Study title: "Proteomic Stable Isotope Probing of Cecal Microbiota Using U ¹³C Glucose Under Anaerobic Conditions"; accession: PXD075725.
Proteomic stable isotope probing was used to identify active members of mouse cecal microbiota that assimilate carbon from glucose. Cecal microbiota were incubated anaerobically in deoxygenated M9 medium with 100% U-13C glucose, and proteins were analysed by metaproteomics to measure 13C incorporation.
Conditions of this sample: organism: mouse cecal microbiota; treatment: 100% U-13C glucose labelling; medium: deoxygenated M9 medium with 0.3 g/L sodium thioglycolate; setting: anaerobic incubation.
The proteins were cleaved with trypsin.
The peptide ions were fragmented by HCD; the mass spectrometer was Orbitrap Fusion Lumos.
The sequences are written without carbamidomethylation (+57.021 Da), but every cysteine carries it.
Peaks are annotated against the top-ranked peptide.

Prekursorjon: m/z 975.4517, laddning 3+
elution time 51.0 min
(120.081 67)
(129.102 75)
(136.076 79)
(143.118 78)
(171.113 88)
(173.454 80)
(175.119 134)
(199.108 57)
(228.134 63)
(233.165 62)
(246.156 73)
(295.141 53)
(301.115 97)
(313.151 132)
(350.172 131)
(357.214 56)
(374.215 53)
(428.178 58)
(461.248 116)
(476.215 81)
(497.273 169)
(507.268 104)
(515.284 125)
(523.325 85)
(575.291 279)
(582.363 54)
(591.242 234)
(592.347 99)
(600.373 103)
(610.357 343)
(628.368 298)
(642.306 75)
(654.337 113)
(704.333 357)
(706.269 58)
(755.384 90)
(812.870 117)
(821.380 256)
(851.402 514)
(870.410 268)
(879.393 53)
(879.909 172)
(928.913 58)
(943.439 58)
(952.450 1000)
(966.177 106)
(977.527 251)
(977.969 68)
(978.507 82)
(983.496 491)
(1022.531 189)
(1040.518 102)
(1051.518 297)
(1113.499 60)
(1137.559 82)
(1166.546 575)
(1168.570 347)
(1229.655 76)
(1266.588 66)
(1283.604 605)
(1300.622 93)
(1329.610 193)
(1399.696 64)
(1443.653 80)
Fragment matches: 175.119 (y1+) | 246.156 (y2+) | 374.215 (y3+) | 461.248 (y4+) | 575.291 (y5+) | 704.333 (y6+) | 851.402 (y7+) | 952.450 (y8+) | 1051.518 (y9+) | 1166.546 (y10+) | 1329.610 (y11+) | 1443.653 (y12+) | 821.380 (y14++) | 171.113 (b2+) | 507.268 (b5+) | 654.337 (b6+) | 755.384 (b7+) | 870.410 (b8+) | 983.496 (b9+) | 1040.518 (b10+) | 1168.570 (b11+) | 1283.604 (b12+) | 642.306 (b12++) | 879.909 (b16++) | 812.870 (y14-NH3++) | 1266.588 (b12-NH3+) | 928.913 (b17-NH3++) | 143.118 (a2+) | 199.108 (internal-PT) | 295.141 (internal-PTN-H2O) | 301.115 (internal-GQD) | 313.151 (internal-PTN) | 428.178 (internal-DPTN) | 476.215 (internal-PTNY) | 591.242 (internal-PTNYD) | 120.081 (imm. F) | 136.076 (imm. Y)
Rank 1: AVAQHFTDIGQDPTNYDVTFENSQAR (99%)
Mods: none
Error: -1.4 ppm
Matched intensity: 72%
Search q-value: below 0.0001
Precursor neutral mass: 2923.333 Da